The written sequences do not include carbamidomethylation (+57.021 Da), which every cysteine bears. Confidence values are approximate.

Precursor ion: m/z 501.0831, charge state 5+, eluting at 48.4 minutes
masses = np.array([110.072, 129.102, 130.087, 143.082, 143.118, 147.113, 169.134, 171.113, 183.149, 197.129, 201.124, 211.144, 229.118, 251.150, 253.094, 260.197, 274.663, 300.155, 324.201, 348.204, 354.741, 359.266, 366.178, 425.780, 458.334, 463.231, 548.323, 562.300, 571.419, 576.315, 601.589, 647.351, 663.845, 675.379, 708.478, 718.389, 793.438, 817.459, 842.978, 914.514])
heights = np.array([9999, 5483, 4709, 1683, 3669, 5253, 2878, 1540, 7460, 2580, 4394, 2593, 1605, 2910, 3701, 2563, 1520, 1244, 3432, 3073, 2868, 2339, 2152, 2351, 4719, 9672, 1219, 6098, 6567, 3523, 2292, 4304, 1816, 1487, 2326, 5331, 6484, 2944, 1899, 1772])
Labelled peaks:
immonium H: 110.072
y1-18: 129.102
y1-17: 130.087
internal AA: 143.082
internal AV-28: 143.118
y1: 147.113
a2: 169.134
internal AV: 171.113
internal PI-28: 183.149
b2: 197.129
internal DI-28: 201.124
internal PI: 211.144
internal DI: 229.118
internal IH: 251.150
internal HD: 253.094
y2: 260.197
internal DIA: 300.155
internal PIH: 348.204
y6(2+): 354.741
y3: 359.266
internal IHD: 366.178
y8(2+): 425.780
y4: 458.334
internal PIHD: 463.231
b5: 562.300
y5: 571.419
internal PIHDI: 576.315
internal PIHDIA: 647.351
b6: 675.379
y6: 708.478
y14(2+): 793.438
b8: 817.459
y15(2+): 842.978
Ranked matches:
  VPIHDIAAVSYVRDDAAHLVVLK (0.99)
Precursor error: -0.4 ppm; Cleavages seen: 12 of 22; From protein: Cerebral cavernous malformations 2 protein (CCM2, Q9BSQ5); Residues: 134-156; Organism: Homo sapiens; Order not shown by the fragments: V1-P2, I3-D5, S10-D15

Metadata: Sample organism: Homo sapiens. Digestion was done with trypsin. Frag. method: HCD.